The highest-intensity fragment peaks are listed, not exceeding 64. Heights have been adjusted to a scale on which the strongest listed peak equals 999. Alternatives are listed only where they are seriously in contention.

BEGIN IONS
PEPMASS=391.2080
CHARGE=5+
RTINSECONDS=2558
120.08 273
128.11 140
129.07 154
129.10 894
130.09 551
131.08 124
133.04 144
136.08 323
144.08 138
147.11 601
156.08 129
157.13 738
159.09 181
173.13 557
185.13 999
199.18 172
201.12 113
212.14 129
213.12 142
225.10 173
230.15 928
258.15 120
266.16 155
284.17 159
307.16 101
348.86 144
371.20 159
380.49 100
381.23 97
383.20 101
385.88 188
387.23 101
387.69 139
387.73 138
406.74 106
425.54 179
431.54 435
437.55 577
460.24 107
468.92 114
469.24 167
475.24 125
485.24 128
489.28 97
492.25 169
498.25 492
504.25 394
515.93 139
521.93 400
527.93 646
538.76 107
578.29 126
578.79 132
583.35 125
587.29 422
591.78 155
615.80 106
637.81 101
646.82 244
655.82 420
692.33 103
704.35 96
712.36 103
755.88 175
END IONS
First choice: (+57.02)-SLLASLHTSRSAYHSHK
ID confidence: medium, 70%
Measured neutral mass: 1951.004 Da
Identified fragments:
ion	m/z
y1+	147.11
y2+	284.17
y3+	371.20
y10++	587.29
y11++	655.82
y11+++	437.55
y12++	712.36
y12+++	475.24
y13++	755.88
y13+++	504.25
b2+	258.15
y1-H2O+	129.10
y1-NH3+	130.09
y2-H2O+	266.16
y10-H2O++	578.29
y11-H2O++	646.82
a2+	230.15
imm Y	136.08
y10-H2O++ iso1	578.79

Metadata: Protease: trypsin. Instrument: Orbitrap Exploris 480 (fragmentation by HCD).